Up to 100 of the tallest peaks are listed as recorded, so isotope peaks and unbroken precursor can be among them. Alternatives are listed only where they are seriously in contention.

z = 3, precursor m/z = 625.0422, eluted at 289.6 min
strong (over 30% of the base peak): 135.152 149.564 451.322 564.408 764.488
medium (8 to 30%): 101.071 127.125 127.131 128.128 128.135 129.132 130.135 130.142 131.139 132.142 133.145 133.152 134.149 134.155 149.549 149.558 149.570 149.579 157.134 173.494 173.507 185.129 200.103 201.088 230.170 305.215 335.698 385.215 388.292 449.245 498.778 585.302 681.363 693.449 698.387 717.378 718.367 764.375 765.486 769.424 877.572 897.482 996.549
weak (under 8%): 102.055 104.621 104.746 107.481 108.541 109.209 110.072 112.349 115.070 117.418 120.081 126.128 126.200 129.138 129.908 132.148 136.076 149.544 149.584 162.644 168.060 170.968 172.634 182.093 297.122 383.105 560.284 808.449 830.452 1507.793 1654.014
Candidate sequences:
#1 LASQANIAQVLAELK[+304.2071]: 99%
Mods: a TMTpro tag on K15 | Molecular formula: C77[13C]7H146N20[15N]2O25 | Backbone bonds with an ion: 10 of 14 | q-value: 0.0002 | Stretches of unproven order: L1-A2, S3-N6
Fragment assignments:
y1	451.322
y2	564.408
y4	764.488
reporter ion	135.152
y3	693.449
b9	897.482
reporter ion	133.145
reporter ion	130.142
b10	996.549
reporter ion	131.139
reporter ion	128.128
b2	185.129
reporter ion	128.135
b6	585.302
reporter ion	133.152
b7	698.387
a2	157.134
reporter ion	134.155
reporter ion	132.142
reporter ion	127.131
int. QA	200.103
int. AE	201.088
b7-NH3	681.363
y5	877.572
reporter ion	134.149
reporter ion	130.135
b8	769.424
reporter ion	129.132
y4 M+1	765.486
imm. Q	101.071
intact tag	305.215
reporter ion	127.125
reporter ion	132.148
reporter ion	126.128
reporter ion	129.138
imm. E	102.055

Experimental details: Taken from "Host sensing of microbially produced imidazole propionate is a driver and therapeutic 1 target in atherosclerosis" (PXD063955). Sampled organism(s): Mus musculus. Proteins were cut into peptides with trypsin. Instrument used: Orbitrap Fusion. Fragmentation used: HCD.